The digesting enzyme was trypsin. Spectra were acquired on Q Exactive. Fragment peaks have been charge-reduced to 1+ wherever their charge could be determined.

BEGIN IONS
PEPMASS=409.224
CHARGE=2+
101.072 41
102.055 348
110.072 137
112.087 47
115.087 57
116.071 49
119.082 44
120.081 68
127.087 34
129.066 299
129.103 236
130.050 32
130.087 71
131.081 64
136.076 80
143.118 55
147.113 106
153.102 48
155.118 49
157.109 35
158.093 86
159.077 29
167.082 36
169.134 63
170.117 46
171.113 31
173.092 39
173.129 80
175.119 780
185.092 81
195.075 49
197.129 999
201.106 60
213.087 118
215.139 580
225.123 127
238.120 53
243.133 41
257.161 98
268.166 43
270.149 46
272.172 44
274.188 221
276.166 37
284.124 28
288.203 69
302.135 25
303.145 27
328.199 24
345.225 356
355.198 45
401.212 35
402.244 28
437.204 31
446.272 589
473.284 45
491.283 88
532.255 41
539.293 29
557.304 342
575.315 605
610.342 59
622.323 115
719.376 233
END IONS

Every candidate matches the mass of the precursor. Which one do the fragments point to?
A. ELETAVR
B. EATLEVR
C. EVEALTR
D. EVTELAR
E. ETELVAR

ELETAVR, option A. The matched b and y ions number 6 for A, 3 for B, 2 for C, 1 for D and 2 for E.

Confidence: 0.99
Peaks accounted for: [(175.119, "y1"), (274.188, "y2"), (345.225, "y3"), (446.272, "y4"), (575.315, "y5"), (243.133, "b2"), (157.109, "y1-H2O"), (158.093, "y1-NH3"), (257.161, "y2-NH3"), (328.199, "y3-NH3"), (557.304, "y5-H2O"), (225.123, "b2-H2O"), (102.055, "a1"), (215.139, "a2"), (143.118, "internal AV-CO"), (171.113, "internal AV"), (173.092, "internal TA"), (284.124, "internal ETA-H2O"), (302.135, "internal ETA"), (112.087, "imm(R-NH3)")]